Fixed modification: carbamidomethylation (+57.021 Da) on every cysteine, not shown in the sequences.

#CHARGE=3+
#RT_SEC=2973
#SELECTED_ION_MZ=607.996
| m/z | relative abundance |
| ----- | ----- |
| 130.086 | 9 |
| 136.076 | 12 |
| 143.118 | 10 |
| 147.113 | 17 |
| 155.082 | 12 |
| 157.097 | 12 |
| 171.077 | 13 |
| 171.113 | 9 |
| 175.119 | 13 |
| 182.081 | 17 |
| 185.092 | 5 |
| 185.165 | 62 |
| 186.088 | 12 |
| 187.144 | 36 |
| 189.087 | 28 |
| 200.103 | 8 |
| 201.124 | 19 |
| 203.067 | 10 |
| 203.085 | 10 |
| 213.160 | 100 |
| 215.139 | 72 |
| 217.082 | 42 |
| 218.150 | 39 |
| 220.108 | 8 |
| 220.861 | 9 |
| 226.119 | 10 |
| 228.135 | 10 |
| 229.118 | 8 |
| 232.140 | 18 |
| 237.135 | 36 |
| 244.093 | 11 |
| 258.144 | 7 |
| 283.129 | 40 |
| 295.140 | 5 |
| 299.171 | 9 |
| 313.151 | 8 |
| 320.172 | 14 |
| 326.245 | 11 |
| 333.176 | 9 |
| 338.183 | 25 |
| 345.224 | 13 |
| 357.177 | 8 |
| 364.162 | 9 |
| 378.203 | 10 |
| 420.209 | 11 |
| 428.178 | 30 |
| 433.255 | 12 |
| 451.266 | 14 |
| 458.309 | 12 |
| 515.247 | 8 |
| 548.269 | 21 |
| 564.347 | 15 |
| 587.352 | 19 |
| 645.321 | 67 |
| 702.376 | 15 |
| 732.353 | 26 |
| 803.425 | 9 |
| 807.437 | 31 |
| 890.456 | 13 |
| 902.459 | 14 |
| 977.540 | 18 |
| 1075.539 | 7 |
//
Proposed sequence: VHTILQDLGLSPGASDAK [high]
Chemical formula: C79H132N22O27
Share of listed intensity explained: 39%
Backbone bonds with an ion: 14 of 17
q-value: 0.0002
Source protein: Hexokinase-3 (HK3, F6Z3G9)
Protein's organism: Equus caballus
Measured neutral mass: 1820.966 Da
Residues whose order the peaks leave open: V1-H2, Q6-D7, G13-A14
Marked peaks: y7 (645.321); y2 (218.150); b2 (237.135); b7 (807.437); internal PGASD (428.178); y8 (732.353); b3 (338.183); y6 (548.269); y2-17 (201.124); b9 (977.540); y1 (147.113); b5 (564.347); b4 (451.266); b3-18 (320.172); y10 (902.459); b4-18 (433.255); y4 (420.209); internal PGA (226.119); y3 (333.176); y1-17 (130.086); internal SPGA (313.151); internal LQD (357.177); internal GLS (258.144)
Further peaks fit a co-eluting peptide: SEVQAMVGQSTDELLGR, charge 3, m/z 607.30; its peaks: y1 (175.119); b2 (217.082); y2 (232.140); y3 (345.224); y4 (458.309); b5 (515.247); y5 (587.352); y6 (702.376); y7 (803.425); y8 (890.456); y10 (1075.539)

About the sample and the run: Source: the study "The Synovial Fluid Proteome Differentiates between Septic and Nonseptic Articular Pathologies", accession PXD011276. The sample was sourced from Equus caballus. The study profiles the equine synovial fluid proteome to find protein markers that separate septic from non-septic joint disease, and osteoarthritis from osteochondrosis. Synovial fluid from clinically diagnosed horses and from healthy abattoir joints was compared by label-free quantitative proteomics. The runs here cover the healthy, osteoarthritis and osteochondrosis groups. Digestion enzyme: trypsin. Spectrometer: Q Exactive.